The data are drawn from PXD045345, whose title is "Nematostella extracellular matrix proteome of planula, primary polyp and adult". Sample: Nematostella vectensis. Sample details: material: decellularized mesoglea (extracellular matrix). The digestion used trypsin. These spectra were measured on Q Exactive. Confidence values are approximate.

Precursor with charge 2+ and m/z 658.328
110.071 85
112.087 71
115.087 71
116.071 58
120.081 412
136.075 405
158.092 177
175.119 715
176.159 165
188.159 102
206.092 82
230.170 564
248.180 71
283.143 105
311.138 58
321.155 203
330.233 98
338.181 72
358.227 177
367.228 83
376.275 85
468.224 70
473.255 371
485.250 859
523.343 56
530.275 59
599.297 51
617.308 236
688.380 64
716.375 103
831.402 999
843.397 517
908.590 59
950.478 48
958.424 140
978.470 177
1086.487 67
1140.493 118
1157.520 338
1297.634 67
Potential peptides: {"[TMT6plex]-QDGSVDFYR": 0.99}
Modified residues: a TMT 6/10/11-plex tag on the N-terminus | Molecular formula: C55[13C]4H87N14[15N]O19 | Matched intensity: 82% | Bond coverage: 8 of 8 | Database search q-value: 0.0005 | Neutral mass: 1314.641 Da | Residues the ladder does not order: none
Peak assignments: 175.119 = y1 | 338.181 = y2 | 485.250 = y3 | 843.397 = y7 | 958.424 = y8 | 358.227 = b1 | 473.255 = b2 | 530.275 = b3 | 617.308 = b4 | 716.375 = b5 | 831.402 = b6 | 978.470 = b7 | 158.092 = y1-NH3 | 321.155 = y2-NH3 | 468.224 = y3-NH3 | 599.297 = b4-H2O | 330.233 = a1 | 688.380 = a5 | 950.478 = a7 | 283.143 = internal-FY-CO | 311.138 = internal-FY | 112.087 = R-NH3 immonium | 120.081 = F immonium | 136.075 = Y immonium | 230.170 = cleaved tag